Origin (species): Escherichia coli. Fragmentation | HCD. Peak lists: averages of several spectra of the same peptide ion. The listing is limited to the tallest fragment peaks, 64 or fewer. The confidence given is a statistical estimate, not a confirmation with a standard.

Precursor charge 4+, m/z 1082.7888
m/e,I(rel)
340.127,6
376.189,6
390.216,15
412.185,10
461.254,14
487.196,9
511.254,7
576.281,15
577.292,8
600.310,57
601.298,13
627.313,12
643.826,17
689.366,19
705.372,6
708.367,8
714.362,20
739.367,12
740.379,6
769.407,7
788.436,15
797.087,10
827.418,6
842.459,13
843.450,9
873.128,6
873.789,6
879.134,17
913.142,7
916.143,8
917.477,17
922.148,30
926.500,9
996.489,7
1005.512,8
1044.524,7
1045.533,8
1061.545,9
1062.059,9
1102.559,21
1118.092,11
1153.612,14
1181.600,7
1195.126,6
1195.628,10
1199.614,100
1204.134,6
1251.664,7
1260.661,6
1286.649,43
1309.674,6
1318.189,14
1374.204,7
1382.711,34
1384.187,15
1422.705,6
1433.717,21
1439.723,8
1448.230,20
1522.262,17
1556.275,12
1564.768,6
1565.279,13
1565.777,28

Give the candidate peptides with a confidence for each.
{"HTSFQIKPEQYNIVGEHLLATLDEMFSPGQEVLDAWGK": "secure, 99%"}

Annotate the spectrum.
390.216 y3; 461.254 y4; 576.281 y5; 689.366 y6; 788.436 y7; 917.477 y8; 1045.533 y9; 1102.559 y10; 1199.614 y11; 600.310 y11 2+; 1286.649 y12; 643.826 y12 2+; 1433.717 y13; 1564.768 y14; 714.362 b6; 842.459 b7; 843.450 b14 2+; 1061.545 b18 2+; 1118.092 b19 2+; 1153.612 b20 2+; 769.407 b20 3+; 1204.134 b21 2+; 1318.189 b23 2+; 879.134 b23 3+; 1382.711 b24 2+; 922.148 b24 3+; 1448.230 b25 2+; 1565.279 b27 2+; 1181.600 y11-H2O; 996.489 b17-NH3 2+; 1195.126 b21-H2O 2+; 1195.628 b21-NH3 2+; 1309.674 b23-NH3 2+; 1374.204 b24-NH3 2+; 1439.723 b25-NH3 2+; 1556.275 b27-H2O 2+; 412.185 internal-PGQE; 511.254 internal-PGQEV; 577.292 y5 M+1; 1062.059 b18 2+ M+1; 1565.777 b27 2+ M+1

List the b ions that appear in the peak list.
b6, b7, b14, b18, b19, b20, b21, b23, b24, b25 and b27.

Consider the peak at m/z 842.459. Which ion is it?
For m/z 842.459, the assignment is b7: the first 7 residues (HTSFQIK), charge 1+.

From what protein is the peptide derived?
Flavohemoprotein (hmp, P24232), residues 85 to 122.